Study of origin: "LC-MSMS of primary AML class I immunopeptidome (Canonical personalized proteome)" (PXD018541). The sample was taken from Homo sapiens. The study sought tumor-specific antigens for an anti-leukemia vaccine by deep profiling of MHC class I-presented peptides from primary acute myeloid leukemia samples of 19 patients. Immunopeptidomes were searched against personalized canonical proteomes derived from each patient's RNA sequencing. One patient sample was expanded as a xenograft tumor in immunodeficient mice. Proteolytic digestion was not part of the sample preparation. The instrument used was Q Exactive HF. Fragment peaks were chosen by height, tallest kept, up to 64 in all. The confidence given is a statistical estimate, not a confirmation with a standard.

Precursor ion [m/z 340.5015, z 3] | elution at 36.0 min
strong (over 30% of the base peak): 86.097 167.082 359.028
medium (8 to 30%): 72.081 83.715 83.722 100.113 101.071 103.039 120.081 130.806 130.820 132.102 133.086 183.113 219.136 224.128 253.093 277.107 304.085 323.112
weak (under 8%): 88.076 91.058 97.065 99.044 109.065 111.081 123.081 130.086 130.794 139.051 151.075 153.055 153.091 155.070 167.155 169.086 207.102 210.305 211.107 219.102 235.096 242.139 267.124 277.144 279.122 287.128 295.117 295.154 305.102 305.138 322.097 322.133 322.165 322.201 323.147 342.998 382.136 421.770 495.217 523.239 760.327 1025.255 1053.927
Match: DHELHGAQL (prob. 95%)
Modifications: none | Monoisotopic mass: 1018.4832 Da | Mass error: -0.5 ppm | Intensity explained: 24% | Bonds covered: 4 of 8 | Protein: Protein mono-ADP-ribosyltransferase PARP10 (PARP10, Q53GL7) | Taxon: Homo sapiens | Measured neutral mass: 1018.483 Da
Explained peaks: immonium L/I (86.097); immonium Q (101.071); y_1 (132.102); b_2 (253.093); b_3 (382.136); b_4 (495.217)